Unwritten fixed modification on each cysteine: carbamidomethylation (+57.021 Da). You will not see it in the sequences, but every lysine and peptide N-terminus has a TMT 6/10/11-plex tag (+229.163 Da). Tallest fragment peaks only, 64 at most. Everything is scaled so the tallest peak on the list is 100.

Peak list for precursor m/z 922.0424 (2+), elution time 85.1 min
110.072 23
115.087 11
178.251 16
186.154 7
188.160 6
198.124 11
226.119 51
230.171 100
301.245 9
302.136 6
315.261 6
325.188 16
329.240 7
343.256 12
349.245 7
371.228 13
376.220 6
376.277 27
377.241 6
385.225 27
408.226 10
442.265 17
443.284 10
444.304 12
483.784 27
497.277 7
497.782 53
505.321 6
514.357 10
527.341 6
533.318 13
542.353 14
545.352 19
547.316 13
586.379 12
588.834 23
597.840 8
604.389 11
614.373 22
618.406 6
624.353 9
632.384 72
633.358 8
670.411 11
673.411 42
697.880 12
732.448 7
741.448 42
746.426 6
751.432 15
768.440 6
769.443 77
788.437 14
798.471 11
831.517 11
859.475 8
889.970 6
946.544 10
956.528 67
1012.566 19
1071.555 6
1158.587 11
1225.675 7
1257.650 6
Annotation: intact tag at 230.17; a1 at 301.25; b1 at 329.24; y1 at 376.28; b3 at 443.28; y2 at 505.32; a4 at 514.36; b4 at 542.35; y3 at 618.41; b5 at 670.41; y4 at 732.45; b6 at 798.47; y5 at 831.52; y6 at 946.54; b8 at 1012.57; b10 at 1225.68
Match: VGGVQQVDVNLEK, probable, 90%
Elemental formula: C75[13C]8H141N19[15N]2O25
Monoisotopic mass: 1842.0617 Da
Precursor error: +4.7 ppm
Share of listed intensity explained: 23%
Bond coverage: 11 of 12
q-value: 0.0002
Protein: Copper ion binding protein (Dhaf_3726, B8FRI2)
Protein positions: 26-38
Taxon: Desulfitobacterium hafniense

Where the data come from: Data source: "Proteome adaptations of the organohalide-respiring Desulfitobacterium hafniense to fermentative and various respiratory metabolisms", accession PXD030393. Sampled organism(s): Desulfitobacterium hafniense DCB-2. Sample conditions: strain: DCB-2; material: cells; extract: OFF-Gel peptide fraction; fraction: 02. Proteolytic enzyme: trypsin. Spectra were acquired by HCD fragmentation; the instrument was Orbitrap Fusion Lumos.